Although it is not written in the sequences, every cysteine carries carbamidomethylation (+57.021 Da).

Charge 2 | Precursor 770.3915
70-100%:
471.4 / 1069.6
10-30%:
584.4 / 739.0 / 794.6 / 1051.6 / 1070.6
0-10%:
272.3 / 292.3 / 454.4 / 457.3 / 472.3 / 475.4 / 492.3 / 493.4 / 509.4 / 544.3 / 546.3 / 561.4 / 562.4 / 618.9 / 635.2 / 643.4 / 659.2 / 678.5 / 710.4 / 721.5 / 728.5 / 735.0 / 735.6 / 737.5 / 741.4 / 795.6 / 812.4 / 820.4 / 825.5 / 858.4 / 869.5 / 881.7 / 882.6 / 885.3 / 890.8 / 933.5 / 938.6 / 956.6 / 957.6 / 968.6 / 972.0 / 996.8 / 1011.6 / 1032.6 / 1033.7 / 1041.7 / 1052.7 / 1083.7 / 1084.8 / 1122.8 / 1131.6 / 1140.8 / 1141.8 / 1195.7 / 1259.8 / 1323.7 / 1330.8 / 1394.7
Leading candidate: [+42.0106]-AASQGSDSPLLPAQR, 0.85
PTMs: acetylation on the N-terminus; Molecular formula: C64H106N20O24; Calculated mass: 1538.7689 Da; Mass error: -0.3 ppm; Explained intensity: 71%; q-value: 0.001; Species: Homo sapiens; Precursor neutral mass: 1538.768 Da; Residues the ladder does not order: A1-A2, S3-Q4, P9-L10, P12-R15
Explained peaks: 471.4 y4, 584.4 y5, 794.6 y7, 881.7 y8, 996.8 y9, 1083.7 y10, 1140.8 y11, 678.5 y13++, 659.2 b7, 956.6 b10, 1069.6 b11, 454.4 y4-NH3, 728.5 b8-H2O, 938.6 b10-H2O, 1051.6 b11-H2O, 1041.7 a11, 472.3 y4 M+1, 795.6 y7 M+1, 882.6 y8 M+1, 957.6 b10 M+1, 1070.6 b11 M+1, 1084.8 y10 M+1, 1141.8 y11 M+1

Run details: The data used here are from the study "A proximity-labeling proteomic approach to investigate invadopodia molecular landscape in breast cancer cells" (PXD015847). Source organism: Homo sapiens. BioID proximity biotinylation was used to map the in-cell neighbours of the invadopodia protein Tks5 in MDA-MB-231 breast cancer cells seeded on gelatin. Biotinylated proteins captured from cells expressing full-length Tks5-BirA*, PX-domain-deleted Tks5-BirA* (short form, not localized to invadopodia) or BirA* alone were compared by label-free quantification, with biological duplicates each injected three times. Recorded for this sample: strain: MDA-MB-231; material: cells; extract: avidin pulldown of biotinylated proteins. Proteins were proteolysed with trypsin. Acquisition instrument: LTQ Orbitrap Velos. Fragment masses are of low resolution, good to about 0.5 m/z.